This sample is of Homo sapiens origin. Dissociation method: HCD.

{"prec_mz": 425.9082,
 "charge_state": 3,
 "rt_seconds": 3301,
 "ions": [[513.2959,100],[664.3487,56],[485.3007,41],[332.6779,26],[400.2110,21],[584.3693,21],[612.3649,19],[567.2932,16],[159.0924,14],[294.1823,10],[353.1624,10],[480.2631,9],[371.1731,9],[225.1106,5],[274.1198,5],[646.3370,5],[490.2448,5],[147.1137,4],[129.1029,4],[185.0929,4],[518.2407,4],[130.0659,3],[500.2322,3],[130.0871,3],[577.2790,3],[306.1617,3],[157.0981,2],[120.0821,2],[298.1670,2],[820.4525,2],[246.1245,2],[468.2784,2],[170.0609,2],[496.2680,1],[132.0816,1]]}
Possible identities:
1. RWGLVPSWFK	very strong, 99%
Modified residues: none
Elemental formula: C64H90N16O12
Calculated mass: 1274.6924 Da
Backbone bonds with an ion: 7 of 9
From protein: Abasic site processing protein HMCES (HMCES, Q96FZ2)
Position in protein: 74-83
Measured neutral mass: 1274.703 Da
Order not fixed by the main ion series: R1-G3
Marked peaks:
- 120.0821: imm F
- 129.1029: y1-H2O
- 130.0871: y1-NH3
- 147.1137: y1
- 157.0981: PS-CO internal
- 159.0924: imm W
- 185.0929: PS internal
- 246.1245: SW-CO internal
- 274.1198: SW internal
- 294.1823: y2
- 332.6779: y5++
- 353.1624: PSW-H2O internal
- 371.1731: PSW internal
- 400.2110: b3
- 480.2631: y3
- 485.3007: a4
- 496.2680: b4-NH3
- 513.2959: b4
- 518.2407: PSWF internal
- 567.2932: y4
- 584.3693: a5
- 612.3649: b5
- 646.3370: y5-H2O
- 664.3487: y5